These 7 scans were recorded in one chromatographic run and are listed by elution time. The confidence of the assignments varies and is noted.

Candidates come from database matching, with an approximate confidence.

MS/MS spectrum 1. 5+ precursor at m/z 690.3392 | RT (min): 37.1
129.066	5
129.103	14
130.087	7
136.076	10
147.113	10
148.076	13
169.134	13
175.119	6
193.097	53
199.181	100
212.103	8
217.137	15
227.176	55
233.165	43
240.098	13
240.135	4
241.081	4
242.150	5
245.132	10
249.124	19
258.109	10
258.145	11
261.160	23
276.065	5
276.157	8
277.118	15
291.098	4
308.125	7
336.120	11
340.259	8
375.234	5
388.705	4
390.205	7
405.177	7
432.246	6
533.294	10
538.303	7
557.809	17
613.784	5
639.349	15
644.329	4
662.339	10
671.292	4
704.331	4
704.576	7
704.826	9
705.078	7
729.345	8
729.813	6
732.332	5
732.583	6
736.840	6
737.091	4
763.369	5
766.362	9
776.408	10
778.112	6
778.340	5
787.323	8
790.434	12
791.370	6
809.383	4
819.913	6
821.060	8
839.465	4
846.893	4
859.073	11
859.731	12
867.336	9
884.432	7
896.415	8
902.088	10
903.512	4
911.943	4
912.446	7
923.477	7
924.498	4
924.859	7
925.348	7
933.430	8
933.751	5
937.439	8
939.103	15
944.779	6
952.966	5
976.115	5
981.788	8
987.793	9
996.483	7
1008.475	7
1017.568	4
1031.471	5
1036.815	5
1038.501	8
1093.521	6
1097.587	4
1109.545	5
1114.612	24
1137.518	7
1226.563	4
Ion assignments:
- 147.113: y(1) +K
- 276.157: y(2) +E
- 432.246: y(4) +GV
- 533.294: y(5) +T
- 662.339: y(6) +E
- 790.434: y(7) +K
- 903.512: y(8) +L
- 1017.568: y(9) +N
- 1114.612: y(10) +P
- 557.809: y(10)++
- 763.369: y(14)++
- 819.913: y(15)++ +L
- 884.432: y(16)++ +E
- 952.966: y(17)++ +H
- 996.483: y(18)++ +S
- 1093.521: y(20)++ +GH
- 729.345: y(20)+++
- 821.060: y(22)+++ +FQ
- 859.073: y(23)+++ +N
- 902.088: y(24)+++ +E
- 944.779: y(25)+++ +Q
- 987.793: y(26)+++ +E
- 1036.815: y(27)+++ +F
- 227.176: b(2) +II
- 340.259: b(3) +I
- 129.103: y(1)-H2O
- 130.087: y(1)-NH3
- 258.145: y(2)-H2O
- 644.329: y(6)-H2O
- 1097.587: y(10)-NH3
- 199.181: a(2)
- 390.205: internal IFE
- 405.177: internal FEQ
Hits:
#1 IIIFEQENFQGHSHELN(-17.03)GPC(+57.02)PNLKETGVEK [0.70]

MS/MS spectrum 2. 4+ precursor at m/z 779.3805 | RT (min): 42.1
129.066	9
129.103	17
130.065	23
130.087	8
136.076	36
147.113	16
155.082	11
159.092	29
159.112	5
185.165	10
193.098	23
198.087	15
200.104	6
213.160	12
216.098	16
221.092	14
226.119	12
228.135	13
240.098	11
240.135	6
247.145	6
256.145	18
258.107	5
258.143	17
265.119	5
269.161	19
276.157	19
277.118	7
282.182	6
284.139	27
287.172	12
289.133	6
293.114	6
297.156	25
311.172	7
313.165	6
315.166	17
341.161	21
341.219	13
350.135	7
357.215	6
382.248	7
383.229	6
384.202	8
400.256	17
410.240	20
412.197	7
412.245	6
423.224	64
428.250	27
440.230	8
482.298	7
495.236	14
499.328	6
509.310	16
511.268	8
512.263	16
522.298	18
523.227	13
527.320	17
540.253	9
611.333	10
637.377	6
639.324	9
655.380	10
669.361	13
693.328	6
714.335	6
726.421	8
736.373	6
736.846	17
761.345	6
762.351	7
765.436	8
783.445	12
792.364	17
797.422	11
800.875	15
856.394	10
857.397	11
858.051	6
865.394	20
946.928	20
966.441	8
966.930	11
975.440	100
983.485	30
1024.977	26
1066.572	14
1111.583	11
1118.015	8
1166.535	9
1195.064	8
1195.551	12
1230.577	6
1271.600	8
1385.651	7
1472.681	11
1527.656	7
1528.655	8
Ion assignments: -
Hits: unknown

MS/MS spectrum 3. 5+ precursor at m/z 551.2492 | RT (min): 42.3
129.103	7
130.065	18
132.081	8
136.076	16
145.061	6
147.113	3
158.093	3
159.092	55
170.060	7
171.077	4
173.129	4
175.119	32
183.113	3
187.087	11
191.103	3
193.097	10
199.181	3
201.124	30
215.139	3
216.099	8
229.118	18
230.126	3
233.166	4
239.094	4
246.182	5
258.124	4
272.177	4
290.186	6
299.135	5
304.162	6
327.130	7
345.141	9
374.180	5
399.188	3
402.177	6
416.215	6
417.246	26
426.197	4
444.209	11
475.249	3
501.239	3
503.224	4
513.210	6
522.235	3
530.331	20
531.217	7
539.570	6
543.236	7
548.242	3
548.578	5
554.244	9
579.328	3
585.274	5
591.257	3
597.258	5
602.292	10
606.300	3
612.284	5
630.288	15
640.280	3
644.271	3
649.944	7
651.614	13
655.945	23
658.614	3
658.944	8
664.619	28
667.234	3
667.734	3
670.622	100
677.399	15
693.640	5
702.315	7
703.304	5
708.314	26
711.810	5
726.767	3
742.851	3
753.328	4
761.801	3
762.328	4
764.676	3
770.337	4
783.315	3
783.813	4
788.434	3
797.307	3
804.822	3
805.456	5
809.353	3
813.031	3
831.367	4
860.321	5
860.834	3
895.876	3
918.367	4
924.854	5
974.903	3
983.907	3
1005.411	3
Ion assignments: -
Hits: no reliable match

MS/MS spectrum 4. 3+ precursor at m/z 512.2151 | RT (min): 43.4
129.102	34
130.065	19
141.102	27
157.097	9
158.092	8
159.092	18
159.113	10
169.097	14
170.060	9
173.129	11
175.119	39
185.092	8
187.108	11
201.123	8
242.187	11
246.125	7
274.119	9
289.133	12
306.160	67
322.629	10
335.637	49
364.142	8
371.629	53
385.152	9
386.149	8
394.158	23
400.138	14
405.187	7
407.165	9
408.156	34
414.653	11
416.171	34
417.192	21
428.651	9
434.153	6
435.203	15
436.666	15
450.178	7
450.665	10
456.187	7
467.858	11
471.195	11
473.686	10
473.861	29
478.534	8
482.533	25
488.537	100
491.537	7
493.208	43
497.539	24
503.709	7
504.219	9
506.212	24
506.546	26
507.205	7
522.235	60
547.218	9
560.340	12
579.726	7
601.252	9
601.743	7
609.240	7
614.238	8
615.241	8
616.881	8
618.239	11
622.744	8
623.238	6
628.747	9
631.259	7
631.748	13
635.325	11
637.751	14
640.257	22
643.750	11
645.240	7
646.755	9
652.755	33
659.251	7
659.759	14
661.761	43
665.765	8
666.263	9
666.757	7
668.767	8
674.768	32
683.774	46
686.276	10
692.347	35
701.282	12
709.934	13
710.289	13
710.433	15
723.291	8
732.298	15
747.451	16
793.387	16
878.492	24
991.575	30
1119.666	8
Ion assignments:
- 175.119: y(1) +R
- 306.160: y(2) +M
- 435.203: y(3) +E
- 522.235: y(4) +S
- 635.325: y(5) +L
- 692.347: y(6) +G
- 793.387: y(7) +T
- 473.686: y(8)++ +D(+37.95)
- 547.218: y(9)++ +F
- 640.257: y(10)++ +W
- 683.774: y(11)++ +S
- 456.187: y(11)+++
- 732.298: y(12)++ +P
- 488.537: y(12)+++
- 169.097: b(2) +AP
- 158.092: y(1)-NH3
- 289.133: y(2)-NH3
- 417.192: y(3)-H2O
- 504.219: y(4)-H2O
- 631.259: y(10)-H2O++
- 631.748: y(10)-NH3++
- 674.768: y(11)-H2O++
- 723.291: y(12)-H2O++
- 141.102: a(2)
- 506.212: p-H2O+++
- 506.546: p-NH3+++
- 159.092: W immonium
Hits:
#1 APSWFDTGLSEMR and a calcium ion in place of two protons (+37.947 Da), position not fixed by the fragments [0.90]
Protein: Alpha-crystallin B chain (CRYAB, P02511); Protein positions: 57-69; Taxon: Homo sapiens

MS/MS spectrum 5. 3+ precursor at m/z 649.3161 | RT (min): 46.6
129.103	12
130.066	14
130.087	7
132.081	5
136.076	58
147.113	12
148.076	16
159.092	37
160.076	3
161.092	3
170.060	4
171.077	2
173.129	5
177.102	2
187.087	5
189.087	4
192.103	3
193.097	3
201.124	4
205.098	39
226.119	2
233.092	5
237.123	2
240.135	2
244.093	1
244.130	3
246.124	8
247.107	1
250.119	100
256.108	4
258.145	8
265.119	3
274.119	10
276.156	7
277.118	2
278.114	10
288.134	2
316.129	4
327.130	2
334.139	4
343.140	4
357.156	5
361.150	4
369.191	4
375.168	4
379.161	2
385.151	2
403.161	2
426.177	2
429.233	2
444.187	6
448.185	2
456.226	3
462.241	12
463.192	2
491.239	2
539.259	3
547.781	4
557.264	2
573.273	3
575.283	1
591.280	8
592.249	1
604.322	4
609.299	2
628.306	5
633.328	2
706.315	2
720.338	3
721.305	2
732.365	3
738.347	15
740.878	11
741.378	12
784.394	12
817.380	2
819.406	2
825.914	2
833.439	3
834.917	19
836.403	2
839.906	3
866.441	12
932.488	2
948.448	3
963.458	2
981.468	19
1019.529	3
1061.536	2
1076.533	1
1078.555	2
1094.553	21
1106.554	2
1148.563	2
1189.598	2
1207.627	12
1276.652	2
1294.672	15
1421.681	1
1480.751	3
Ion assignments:
- 147.113: y(1) +K
- 276.156: y(2) +E
- 591.280: y(4) +EW
- 738.347: y(5) +F
- 866.441: y(6) +K
- 981.468: y(7) +D
- 491.239: y(7)++
- 1094.553: y(8) +L
- 547.781: y(8)++
- 1207.627: y(9) +L
- 604.322: y(9)++
- 1294.672: y(10) +S
- 1480.751: y(11) +W
- 740.878: y(11)++
- 784.394: y(12)++ +S
- 834.917: y(13)++ +T
- 278.114: b(2) +(+57.02)-GY
- 379.161: b(3) +T
- 129.103: y(1)-H2O
- 130.087: y(1)-NH3
- 258.145: y(2)-H2O
- 573.273: y(4)-H2O
- 720.338: y(5)-H2O
- 963.458: y(7)-H2O
- 1076.533: y(8)-H2O
- 1276.652: y(10)-H2O
- 732.365: y(11)-NH3++
- 825.914: y(13)-H2O++
- 361.150: b(3)-H2O
- 448.185: b(4)-H2O
- 250.119: a(2)
- 161.092: internal TS-CO
- 171.077: internal TS-H2O
- 173.129: internal SL-CO
- 189.087: internal TS
- 201.124: internal SL
- 237.123: internal YT-CO
- 244.130: internal DK
- 246.124: internal SW-CO
- 247.107: internal YT-H2O
- 256.108: internal SW-H2O
- 265.119: internal YT
- 274.119: internal SW
- 277.118: internal FE
- 288.134: internal EW-CO
- 316.129: internal EW
- 357.156: internal TSW-H2O
- 375.168: internal TSW
- 429.233: internal SLLD
- 136.076: Y immonium
- 159.092: W immonium
- 741.378: y(11)++ M+1
Hits:
#1 (+57.02)-GYTSWSLLDKFEWEK [0.65]

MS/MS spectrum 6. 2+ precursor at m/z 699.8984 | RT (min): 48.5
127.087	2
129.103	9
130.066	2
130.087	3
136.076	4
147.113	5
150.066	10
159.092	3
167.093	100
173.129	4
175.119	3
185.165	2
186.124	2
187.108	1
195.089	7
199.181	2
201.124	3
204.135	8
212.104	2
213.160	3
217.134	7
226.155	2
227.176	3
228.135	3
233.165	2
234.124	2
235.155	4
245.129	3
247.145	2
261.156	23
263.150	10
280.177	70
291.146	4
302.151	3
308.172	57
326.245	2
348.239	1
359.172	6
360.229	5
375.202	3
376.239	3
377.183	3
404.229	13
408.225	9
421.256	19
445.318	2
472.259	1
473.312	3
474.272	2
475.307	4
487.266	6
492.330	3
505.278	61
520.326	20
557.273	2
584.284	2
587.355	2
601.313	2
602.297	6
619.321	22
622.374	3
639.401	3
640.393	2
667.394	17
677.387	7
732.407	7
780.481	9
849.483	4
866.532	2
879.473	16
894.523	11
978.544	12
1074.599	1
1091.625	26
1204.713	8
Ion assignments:
- 147.113: y(1) +K
- 204.135: y(2) +G
- 261.156: y(3) +G
- 408.225: y(4) +F
- 505.278: y(5) +P
- 619.321: y(6) +N
- 732.407: y(7) +I
- 879.473: y(8) +F
- 978.544: y(9) +V
- 1091.625: y(10) +L
- 1204.713: y(11) +L
- 195.089: b(1) +(+57.02)-H
- 308.172: b(2) +L
- 421.256: b(3) +L
- 520.326: b(4) +V
- 667.394: b(5) +F
- 780.481: b(6) +I
- 894.523: b(7) +N
- 129.103: y(1)-H2O
- 130.087: y(1)-NH3
- 186.124: y(2)-H2O
- 187.108: y(2)-NH3
- 602.297: y(6)-NH3
- 1074.599: y(10)-NH3
- 167.093: a(1)
- 280.177: a(2)
- 492.330: a(4)
- 639.401: a(5)
- 866.532: a(7)
- 185.165: internal LV-CO
- 199.181: internal LL-CO
- 212.104: internal NP
- 213.160: internal LV
- 217.134: internal PF-CO
- 227.176: internal LL
- 228.135: internal IN
- 245.129: internal PF
- 247.145: internal VF
- 302.151: internal PFG
- 326.245: internal LLV
- 359.172: internal NPF
- 360.229: internal LVF
- 375.202: internal FIN
- 472.259: internal FINP
- 473.312: internal LLVF
- 474.272: internal VFIN
Hits:
#1 (+57.02)-HLLVFINPFGGK [0.60]
#2 H(+57.02)LLVFINPFGGK [0.30]
The site of the modification is ambiguous.
Protein: Ceramide kinase (CERK, Q8TCT0); Protein positions: 132-143; Taxon: Homo sapiens

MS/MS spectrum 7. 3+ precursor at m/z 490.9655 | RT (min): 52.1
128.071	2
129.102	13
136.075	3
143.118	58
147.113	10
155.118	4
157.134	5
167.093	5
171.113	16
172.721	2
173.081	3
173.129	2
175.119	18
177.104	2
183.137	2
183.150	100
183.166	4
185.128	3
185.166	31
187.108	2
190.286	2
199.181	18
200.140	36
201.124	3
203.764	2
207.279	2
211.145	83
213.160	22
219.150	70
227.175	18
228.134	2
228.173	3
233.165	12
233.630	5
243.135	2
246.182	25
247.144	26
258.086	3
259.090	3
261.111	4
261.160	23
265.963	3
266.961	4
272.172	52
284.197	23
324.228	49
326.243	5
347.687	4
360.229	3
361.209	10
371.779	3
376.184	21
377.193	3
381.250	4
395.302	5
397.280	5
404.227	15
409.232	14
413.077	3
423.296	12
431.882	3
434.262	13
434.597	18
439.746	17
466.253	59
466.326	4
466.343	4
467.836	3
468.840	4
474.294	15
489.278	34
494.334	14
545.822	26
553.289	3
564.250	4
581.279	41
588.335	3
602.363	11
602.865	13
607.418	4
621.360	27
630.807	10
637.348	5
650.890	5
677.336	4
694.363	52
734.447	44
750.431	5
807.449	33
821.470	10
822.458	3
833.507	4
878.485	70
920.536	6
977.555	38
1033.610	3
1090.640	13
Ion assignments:
- 175.119: y(1) +R
- 272.172: y(2) +P
- 466.253: y(3) +H(+57.02)
- 233.630: y(3)++
- 581.279: y(4) +D
- 694.363: y(5) +L
- 347.687: y(5)++
- 807.449: y(6) +L
- 404.227: y(6)++
- 878.485: y(7) +A
- 439.746: y(7)++
- 977.555: y(8) +V
- 489.278: y(8)++
- 1090.640: y(9) +L
- 545.822: y(9)++
- 602.363: y(10)++ +L
- 650.890: y(11)++ +P
- 434.262: y(11)+++
- 171.113: b(2) +GL
- 381.250: b(4) +PL
- 494.334: b(5) +L
- 564.250: y(4)-NH3
- 677.336: y(5)-NH3
- 143.118: a(2)
- 284.197: internal LVA
- 324.228: internal LPL
- 326.243: internal LLV
- 397.280: internal LLVA
- 423.296: internal PLLV
- 607.418: internal PLLVAL
- 434.597: y(11)+++ M+1
- 602.865: y(10)++ M+1
Hits:
#1 GLPLLVALLDH(+57.02)PR [0.90]
Chemical formula: C68H115N19O17; Precursor mass error: +1.9 ppm; Bond coverage: 11 of 12; Protein: Splicing regulator ARVCF (ARVCF, O00192); Protein positions: 401-413; Taxon: Homo sapiens; Order not shown by the fragments: G1-L2

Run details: The specimen is from Homo sapiens. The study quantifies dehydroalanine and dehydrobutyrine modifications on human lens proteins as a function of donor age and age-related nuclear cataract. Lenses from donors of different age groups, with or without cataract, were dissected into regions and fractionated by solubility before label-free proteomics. Sample conditions: material: lens fiber cells; extract: urea-insoluble fraction. The sample was digested using trypsin. Setup: Q Exactive, HCD.